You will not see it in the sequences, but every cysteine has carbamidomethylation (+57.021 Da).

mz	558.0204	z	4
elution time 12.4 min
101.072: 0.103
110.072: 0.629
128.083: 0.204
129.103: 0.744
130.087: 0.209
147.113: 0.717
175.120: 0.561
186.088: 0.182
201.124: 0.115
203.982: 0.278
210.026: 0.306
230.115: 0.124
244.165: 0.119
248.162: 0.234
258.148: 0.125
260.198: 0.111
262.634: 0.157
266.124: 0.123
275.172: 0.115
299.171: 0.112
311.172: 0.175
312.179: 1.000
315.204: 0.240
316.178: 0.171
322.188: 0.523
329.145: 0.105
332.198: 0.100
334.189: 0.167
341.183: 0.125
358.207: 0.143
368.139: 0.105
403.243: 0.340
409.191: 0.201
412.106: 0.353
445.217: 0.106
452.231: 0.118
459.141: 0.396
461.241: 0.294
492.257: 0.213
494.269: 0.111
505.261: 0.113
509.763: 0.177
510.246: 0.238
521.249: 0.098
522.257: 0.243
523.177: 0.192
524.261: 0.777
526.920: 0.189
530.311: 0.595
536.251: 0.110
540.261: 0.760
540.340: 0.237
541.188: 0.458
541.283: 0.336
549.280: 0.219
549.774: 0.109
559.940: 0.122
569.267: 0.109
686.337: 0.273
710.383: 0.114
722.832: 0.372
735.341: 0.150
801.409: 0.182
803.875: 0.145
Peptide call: KEEVEAVSGEHHHHVPDHR 90%
Modifications: none
Formula: C94H141N33O31
Theoretical neutral mass: 2228.0471 Da
Mass error: +2.4 ppm
Cleavages seen: 8 of 18
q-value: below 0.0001
Protein: Sarcoplasmic reticulum histidine-rich calcium-binding protein (HRC, P23327)
Protein's organism: Homo sapiens
Precursor neutral mass: 2228.052 Da
Order not shown by the fragments: K1-E2, E3-A6, S8-H13, P16-D17
What each peak is:
mz,ion
110.072,imm H
175.120,y_1
258.148,b_2
262.634,y_4²⁺
312.179,y_2
334.189,internal-HVP
409.191,y_3-H2O
521.249,b_10-NH3²⁺
524.261,y_4
536.251,b_14³⁺
569.267,b_15³⁺
686.337,b_6
722.832,y_12²⁺
735.341,b_13²⁺
803.875,b_14²⁺

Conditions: Organism(s): Homo sapiens. The proteins underwent trypsin digestion. How were the ions fragmented? By HCD.